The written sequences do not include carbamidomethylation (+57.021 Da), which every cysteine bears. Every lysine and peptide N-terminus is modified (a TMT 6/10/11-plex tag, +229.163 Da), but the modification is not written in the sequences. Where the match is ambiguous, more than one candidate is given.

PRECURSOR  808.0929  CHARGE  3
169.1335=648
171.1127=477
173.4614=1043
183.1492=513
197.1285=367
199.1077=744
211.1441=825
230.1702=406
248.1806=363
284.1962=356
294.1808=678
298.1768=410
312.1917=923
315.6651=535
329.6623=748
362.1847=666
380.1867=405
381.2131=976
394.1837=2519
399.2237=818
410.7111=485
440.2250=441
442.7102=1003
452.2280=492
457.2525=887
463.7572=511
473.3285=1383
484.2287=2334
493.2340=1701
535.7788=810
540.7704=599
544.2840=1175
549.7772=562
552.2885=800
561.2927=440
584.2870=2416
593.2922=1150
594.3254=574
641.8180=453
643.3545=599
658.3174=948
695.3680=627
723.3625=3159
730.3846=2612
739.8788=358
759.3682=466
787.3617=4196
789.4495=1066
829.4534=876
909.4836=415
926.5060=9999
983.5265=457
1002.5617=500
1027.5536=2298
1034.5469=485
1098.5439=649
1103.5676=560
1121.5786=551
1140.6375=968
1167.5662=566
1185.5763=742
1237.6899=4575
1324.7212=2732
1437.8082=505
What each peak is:
- y4+, 457.25
- y5+ +S, 544.28
- y6+ +V, 643.35
- y7+ +S, 730.38
- y8+ +V, 829.45
- y9+ +P, 926.51
- y9++, 463.76
- y10+ +T, 1027.55
- y11+ +L, 1140.64
- y12+ +P, 1237.69
- y13+ +S, 1324.72
- y14+ +I, 1437.81
- b4+, 658.32
- b4++, 329.66
- b5+ +E, 787.36
- b5++, 394.18
- b6++ +P, 442.71
- b7++ +T, 493.23
- b8+ +I, 1098.54
- b8++, 549.78
- b9+ +S, 1185.58
- b9++, 593.29
- b10++ +P, 641.82
- y4-NH3+, 440.23
- y9-NH3+, 909.48
- b5-CH4SO+, 723.36
- b7-H2O++, 484.23
- b8-CH4SO+, 1034.55
- b8-H2O++, 540.77
- b9-CH4SO+, 1121.58
- b9-H2O+, 1167.57
- b9-H2O++, 584.29
- b12-H2O++, 739.88
- a5+, 759.37
- internal PV-CO, 169.13
- internal PT-CO, 171.11
- internal PL-CO, 183.15
- internal PV, 197.13
- internal PT, 199.11
- internal PL, 211.14
- internal PTI-H2O, 294.18
- internal ISP, 298.18
- internal PTI, 312.19
- internal PTIS, 399.22
- cleaved tag, 230.17
Proposed peptide: M(ox)GSHEPTISPLTPVSVSPANR [0.99]
PTMs: oxidation on M1 | Calculated monoisotopic mass: 2421.2525 Da | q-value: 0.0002 | Organism: Homo sapiens | Observed mass: 2421.257 Da

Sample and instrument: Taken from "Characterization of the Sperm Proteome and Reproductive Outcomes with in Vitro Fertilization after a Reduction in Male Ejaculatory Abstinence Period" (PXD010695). Species: Homo sapiens. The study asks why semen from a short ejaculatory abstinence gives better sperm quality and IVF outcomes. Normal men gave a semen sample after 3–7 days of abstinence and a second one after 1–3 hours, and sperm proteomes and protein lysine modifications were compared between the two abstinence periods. Conditions of this sample: material: sperm from semen; clinical group: normal. Proteins were subjected to digestion with trypsin. Setup: Orbitrap Fusion, HCD.